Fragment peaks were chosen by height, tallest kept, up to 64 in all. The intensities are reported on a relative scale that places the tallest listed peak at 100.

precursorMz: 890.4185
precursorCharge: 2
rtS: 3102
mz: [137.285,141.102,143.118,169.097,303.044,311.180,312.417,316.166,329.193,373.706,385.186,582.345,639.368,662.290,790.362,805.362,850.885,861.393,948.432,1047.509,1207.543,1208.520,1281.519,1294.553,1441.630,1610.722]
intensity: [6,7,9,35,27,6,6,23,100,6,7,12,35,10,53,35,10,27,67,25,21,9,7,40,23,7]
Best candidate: AVPAFSC[+57.0215]VSAC[+47.9847]GPRPGR - probable, 90%
Calculated mass: 1778.8192 Da
Precursor error: +1.8 ppm
Explained intensity: 84%
Stretches of unproven order: A1-V2, P3-A4, P13-R14, P15-R17
Labelled peaks: 141.102 -> PA-CO internal | 143.118 -> a2 | 169.097 -> PA internal | 311.180 -> y3-H2O | 316.166 -> PAF internal | 329.193 -> y3 | 582.345 -> y5 | 639.368 -> y6 | 790.362 -> y7 | 805.362 -> y15 2+ | 861.393 -> y8 | 948.432 -> y9 | 1047.509 -> y10 | 1207.543 -> y11 | 1294.553 -> y12 | 1441.630 -> y13

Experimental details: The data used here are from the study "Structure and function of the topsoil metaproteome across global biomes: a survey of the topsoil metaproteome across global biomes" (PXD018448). Sample details: organism: soil microbial community; material: topsoil (0-10 cm, composite); extract: SDS boiling extraction, in-gel tryptic digest. The sample was digested using trypsin. Fragment spectra were generated by HCD and measured on Q Exactive.